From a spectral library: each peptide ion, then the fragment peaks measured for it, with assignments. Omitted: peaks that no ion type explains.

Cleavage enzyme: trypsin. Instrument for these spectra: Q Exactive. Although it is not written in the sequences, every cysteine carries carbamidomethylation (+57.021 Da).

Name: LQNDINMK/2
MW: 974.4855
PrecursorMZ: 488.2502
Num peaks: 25
84.045 32 imm Q-NH3
84.081 41 imm K-NH3
86.097 999 imm L/I
101.072 19 imm Q
104.053 22 imm M
129.103 60 y1-H2O
130.087 38 y1-NH3
147.113 63 y1
214.155 21 a2
225.124 92 b2-NH3
228.135 11 internal IN
230.077 30 internal ND
242.150 86 b2
278.153 52 y2
343.161 59 internal NDI
375.169 40 y3-NH3
392.196 110 y3
454.194 21 b4-NH3
457.205 29 internal NDIN
505.281 56 y4
620.308 54 y5
717.325 28 y6-NH3
734.351 173 y6
845.383 69 y7-NH3
862.410 11 y7
How sure: very strong

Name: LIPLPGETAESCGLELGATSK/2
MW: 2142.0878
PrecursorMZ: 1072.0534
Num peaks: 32
147.113 55 y1
155.082 154 internal PG
183.149 999 internal IP-CO
199.180 444 a2
211.144 720 internal IP
227.175 429 b2
234.145 172 y2
284.124 419 internal PGE
308.197 35 internal PLP
324.228 368 b3
335.192 246 y3
385.171 149 internal PGET
406.228 67 y4
456.209 61 internal PGETA
463.251 310 y5
494.260 70 internal PLPGE
576.336 231 y6
585.250 150 internal PGETAE
705.377 139 y7
845.390 38 y17-NH3^2+
853.897 177 y17^2+
854.402 239 y17^2+ 13C
875.482 191 y9
1035.511 166 y10
1122.546 332 y11
1251.590 287 y12
1322.621 189 y13
1423.669 195 y14
1706.787 600 y17
1707.793 685 y17 13C
1916.925 36 y19
1917.929 55 y19 13C
How sure: very strong